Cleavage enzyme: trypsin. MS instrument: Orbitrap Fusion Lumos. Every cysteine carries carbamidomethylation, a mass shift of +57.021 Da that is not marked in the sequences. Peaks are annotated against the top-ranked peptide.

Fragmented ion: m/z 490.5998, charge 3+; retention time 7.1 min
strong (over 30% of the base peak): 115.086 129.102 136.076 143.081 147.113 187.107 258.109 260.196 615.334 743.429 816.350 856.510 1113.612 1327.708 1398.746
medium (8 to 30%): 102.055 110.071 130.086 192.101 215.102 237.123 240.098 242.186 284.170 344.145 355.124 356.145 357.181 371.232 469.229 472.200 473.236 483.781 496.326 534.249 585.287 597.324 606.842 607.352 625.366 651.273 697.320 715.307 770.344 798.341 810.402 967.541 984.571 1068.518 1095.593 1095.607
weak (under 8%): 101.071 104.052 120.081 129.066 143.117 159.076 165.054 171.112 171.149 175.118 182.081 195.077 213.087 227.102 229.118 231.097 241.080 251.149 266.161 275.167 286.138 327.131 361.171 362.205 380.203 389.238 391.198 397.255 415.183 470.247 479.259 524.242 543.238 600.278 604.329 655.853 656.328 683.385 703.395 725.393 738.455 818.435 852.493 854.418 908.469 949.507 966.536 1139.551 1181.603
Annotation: {"y(1) +K": 147.11, "y(2) +I": 260.20, "y(3) +E": 389.24, "y(5) +PE": 615.33, "y(6) +K": 743.43, "y(7) +L": 856.51, "y(8) +Q": 984.57, "y(9) +E": 1113.61, "y(10)^2 +V": 606.84, "y(11) +D": 1327.71, "y(12) +A": 1398.75, "b(2) +AA": 143.08, "b(3) +D": 258.11, "y(1)-18": 129.10, "y(1)-17": 130.09, "y(2)-18": 242.19, "y(3)-18": 371.23, "y(5)-18": 597.32, "y(8)-17": 967.54, "y(8)-18^2": 483.78, "y(9)-18": 1095.61, "b(3)-18": 240.10, "a(2)": 115.09, "int. DV-28": 187.11, "int. DV": 215.10, "int. PE": 227.10, "int. VE": 229.12, "int. ADV": 286.14, "int. DVE": 344.15, "int. PEE": 356.15, "int. ADVE": 415.18, "int. PEEI": 469.23, "int. DVEQ": 472.20, "imm. Q": 101.07, "imm. E": 102.06}
First choice: AADVEQLKPEEIK
Assignment confidence: 99%
Elemental formula: C64H108N16O23; Precursor mass error: +0.2 ppm; Explained intensity: 62%; Bond coverage: 11 of 12; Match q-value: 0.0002; Neutral mass: 1468.778 Da; Residues the ladder does not order: P9-E10